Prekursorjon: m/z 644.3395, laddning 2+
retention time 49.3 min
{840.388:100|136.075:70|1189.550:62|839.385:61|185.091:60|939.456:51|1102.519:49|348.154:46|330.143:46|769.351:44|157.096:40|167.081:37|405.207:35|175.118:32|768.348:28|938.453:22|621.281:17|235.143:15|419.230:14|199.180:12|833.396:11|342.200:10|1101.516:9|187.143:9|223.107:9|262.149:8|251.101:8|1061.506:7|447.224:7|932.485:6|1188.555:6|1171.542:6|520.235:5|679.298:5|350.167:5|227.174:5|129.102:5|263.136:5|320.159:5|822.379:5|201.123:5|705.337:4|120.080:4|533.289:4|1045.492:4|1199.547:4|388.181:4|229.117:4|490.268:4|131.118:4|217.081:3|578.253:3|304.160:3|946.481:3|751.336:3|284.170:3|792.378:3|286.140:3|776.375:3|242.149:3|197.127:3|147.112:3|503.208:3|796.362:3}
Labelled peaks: 147.112: y1 +K | 533.289: y5 | 705.337: y7 +GD | 776.375: y8 +A | 833.396: y9 +G | 946.481: y10 +L | 1061.506: y11 +D | 227.174: b2 +LL | 342.200: b3 +D | 129.102: y1-18 | 199.180: a2
Peptide candidates: {"LLDLGAGDGEVTK": 0.90}
Mods: none; Elemental formula: C55H94N14O21; Mass error: -5.7 ppm; Explained intensity: 6%; Cleavages seen: 7 of 12; Source protein: Protein-L-histidine N-pros-methyltransferase (Mettl9, Q9EPL4); Taxon: Mus musculus; Neutral mass: 1286.664 Da

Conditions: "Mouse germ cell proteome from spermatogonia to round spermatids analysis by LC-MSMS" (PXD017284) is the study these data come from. Taxonomy: Mus musculus. Recorded for this sample: material: male germ cells; fraction: fraction 1. The protease used was trypsin. Instrument used: Q Exactive HF. Fragmentation used: HCD.